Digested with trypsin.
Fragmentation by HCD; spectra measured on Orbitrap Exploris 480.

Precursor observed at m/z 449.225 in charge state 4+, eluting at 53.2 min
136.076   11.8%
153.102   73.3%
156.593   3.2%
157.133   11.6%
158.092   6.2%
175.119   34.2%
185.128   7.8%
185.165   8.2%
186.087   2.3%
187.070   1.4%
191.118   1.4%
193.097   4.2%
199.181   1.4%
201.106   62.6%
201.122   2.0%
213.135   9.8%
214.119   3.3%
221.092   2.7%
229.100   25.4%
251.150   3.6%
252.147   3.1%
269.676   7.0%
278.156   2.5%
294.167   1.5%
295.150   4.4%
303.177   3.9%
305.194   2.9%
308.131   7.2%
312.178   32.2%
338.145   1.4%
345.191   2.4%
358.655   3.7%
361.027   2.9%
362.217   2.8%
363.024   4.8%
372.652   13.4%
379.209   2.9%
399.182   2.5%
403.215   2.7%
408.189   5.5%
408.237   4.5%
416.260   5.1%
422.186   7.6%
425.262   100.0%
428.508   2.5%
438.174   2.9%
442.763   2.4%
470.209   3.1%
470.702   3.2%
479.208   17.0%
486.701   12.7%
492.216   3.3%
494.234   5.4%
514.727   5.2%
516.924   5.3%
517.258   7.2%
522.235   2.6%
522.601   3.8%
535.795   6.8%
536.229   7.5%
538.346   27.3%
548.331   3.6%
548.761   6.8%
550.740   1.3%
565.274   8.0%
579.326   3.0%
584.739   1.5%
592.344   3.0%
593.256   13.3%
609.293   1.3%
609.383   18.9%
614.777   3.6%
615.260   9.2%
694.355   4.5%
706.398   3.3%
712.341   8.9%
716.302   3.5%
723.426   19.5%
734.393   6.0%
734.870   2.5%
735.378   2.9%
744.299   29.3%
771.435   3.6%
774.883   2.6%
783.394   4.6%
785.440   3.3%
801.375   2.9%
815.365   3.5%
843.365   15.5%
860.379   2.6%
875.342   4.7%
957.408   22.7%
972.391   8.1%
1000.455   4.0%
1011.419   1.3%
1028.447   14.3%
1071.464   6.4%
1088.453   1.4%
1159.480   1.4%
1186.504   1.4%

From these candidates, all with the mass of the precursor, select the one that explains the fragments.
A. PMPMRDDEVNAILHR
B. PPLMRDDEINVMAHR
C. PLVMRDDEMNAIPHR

Candidate A. b and y ions matched to peaks: 20 for A, 3 for B and 3 for C.

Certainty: 99%
Fragment matches: [(175.12, "y1"), (312.18, "y2"), (156.59, "y2 2+"), (425.26, "y3"), (213.14, "y3 2+"), (538.35, "y4"), (269.68, "y4 2+"), (609.38, "y5"), (305.19, "y5 2+"), (723.43, "y6"), (362.22, "y6 2+"), (734.87, "y12 2+"), (783.39, "y13 2+"), (522.60, "y13 3+"), (229.10, "b2"), (972.39, "b8"), (486.70, "b8 2+"), (1071.46, "b9"), (536.23, "b9 2+"), (593.26, "b10 2+"), (158.09, "y1-NH3"), (294.17, "y2-H2O"), (295.15, "y2-NH3"), (408.24, "y3-NH3"), (706.40, "y6-NH3"), (774.88, "y13-NH3 2+"), (584.74, "b10-NH3 2+"), (801.38, "b14-H2O 2+"), (201.11, "a2"), (157.13, "AI-CO internal"), (185.13, "AI internal"), (186.09, "NA internal"), (214.12, "VN internal"), (251.15, "LH internal"), (615.26, "PMRDD internal"), (744.30, "PMRDDE internal"), (735.38, "y12 2+ isotope")]